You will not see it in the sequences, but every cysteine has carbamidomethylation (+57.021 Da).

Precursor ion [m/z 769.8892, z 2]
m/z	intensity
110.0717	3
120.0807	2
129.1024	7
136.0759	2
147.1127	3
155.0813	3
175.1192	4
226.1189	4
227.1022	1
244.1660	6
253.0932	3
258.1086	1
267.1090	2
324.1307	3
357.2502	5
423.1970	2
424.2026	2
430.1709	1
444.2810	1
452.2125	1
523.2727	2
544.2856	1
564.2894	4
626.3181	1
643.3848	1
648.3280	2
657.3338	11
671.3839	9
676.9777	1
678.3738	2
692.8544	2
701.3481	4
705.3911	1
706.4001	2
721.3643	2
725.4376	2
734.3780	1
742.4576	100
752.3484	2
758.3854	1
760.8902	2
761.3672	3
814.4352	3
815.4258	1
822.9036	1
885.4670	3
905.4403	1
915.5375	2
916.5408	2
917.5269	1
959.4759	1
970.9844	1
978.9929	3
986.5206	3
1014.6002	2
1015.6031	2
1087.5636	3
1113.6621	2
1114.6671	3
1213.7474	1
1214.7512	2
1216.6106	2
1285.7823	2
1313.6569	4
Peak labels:
- immonium H, 110.07
- immonium F, 120.08
- b2, 155.08
- y1, 175.12
- b3, 226.12
- b5, 452.21
- y10²⁺, 544.29
- y5, 564.29
- y12-H2O²⁺, 648.33
- y12²⁺, 657.33
- y13²⁺, 692.85
- y6, 701.35
- y14²⁺, 721.36
- precursor-H2O²⁺, 760.89
- precursor-NH3²⁺, 761.37
- y7, 814.44
- y8, 885.47
- y9, 986.52
- y10, 1087.56
- y11, 1216.61
- y12, 1313.66
ID: PGAPETTALHGGFQR, firm
Mods: none
Calculated monoisotopic mass: 1537.7637 Da
Error: +0.1 ppm
Backbone bonds with an ion: 11 of 14
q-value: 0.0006
Species: Homo sapiens
Precursor neutral mass: 1537.764 Da
Residues the ladder does not order: G11-Q14

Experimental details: Sample species: Homo sapiens. Proteins were subjected to digestion with trypsin. Measured on Q Exactive HF (HCD).